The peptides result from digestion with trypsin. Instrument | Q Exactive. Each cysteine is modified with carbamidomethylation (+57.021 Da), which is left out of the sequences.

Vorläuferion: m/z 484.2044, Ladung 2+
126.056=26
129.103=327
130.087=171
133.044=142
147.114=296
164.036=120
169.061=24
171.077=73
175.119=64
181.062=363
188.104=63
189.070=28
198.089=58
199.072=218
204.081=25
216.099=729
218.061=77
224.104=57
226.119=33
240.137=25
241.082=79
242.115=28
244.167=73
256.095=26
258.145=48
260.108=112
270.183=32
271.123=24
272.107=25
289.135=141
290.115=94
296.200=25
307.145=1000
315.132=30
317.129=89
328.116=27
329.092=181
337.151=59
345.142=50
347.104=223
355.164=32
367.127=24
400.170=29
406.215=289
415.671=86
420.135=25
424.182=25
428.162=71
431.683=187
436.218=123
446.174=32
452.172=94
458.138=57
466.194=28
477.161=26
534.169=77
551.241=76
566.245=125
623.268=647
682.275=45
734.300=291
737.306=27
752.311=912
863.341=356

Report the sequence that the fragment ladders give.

The precursor m/z of 484.2044 at charge 2+ translates to a neutral mass of 966.394 Da.

From a start of water plus a proton (19.018), the y ions read from the C-terminal end:
y1 147.114: +128.096 = K
y2 307.145: +160.031 = C(+57.02)
y3 406.215: +99.070 = V
y4 566.245: +160.030 = C(+57.02)
y5 623.268: +57.023 = G
y6 752.311: +129.043 = E
Taking the last y ion from MH+ leaves 215.09 = a gap consistent with N + T, or Q + S

b ladder from the N-terminus, baseline proton = 1.007:
b2 216.099: +215.092 = a gap consistent with N + T, or Q + S
b3 345.142: +129.043 = E

Reading, N- to C-terminus: [215.092]EGCVCK (unresolved stretches are given as masses).

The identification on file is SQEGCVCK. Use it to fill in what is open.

215.092: SQ, 215.091 by calculation
The whole peptide comes to 966.390 Da, against 966.394 measured.

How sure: confident
Peaks accounted for:
- y2, 307.145
- y6, 752.311
- b2, 216.099
- y5, 623.268
- y7-NH3, 863.341
- y1-H2O, 129.103
- y1, 147.114
- y6-H2O, 734.300
- y3, 406.215
- internal EGC, 347.104
- b2-NH3, 199.072
- y7-H2O^2+, 431.683
- internal EGC-H2O, 329.092
- y1-NH3, 130.087
- C(cam) immonium, 133.044
- y2-H2O, 289.135
- y4, 566.245
- internal CV, 260.108
- y2-NH3, 290.115
- internal GCV, 317.129
- internal GC, 218.061
- a2, 188.104
- b2-H2O, 198.089
- b3, 345.142
- internal EGCV, 446.174
- internal QEG, 315.132
- b3-NH3, 328.116
- internal GCVC, 477.161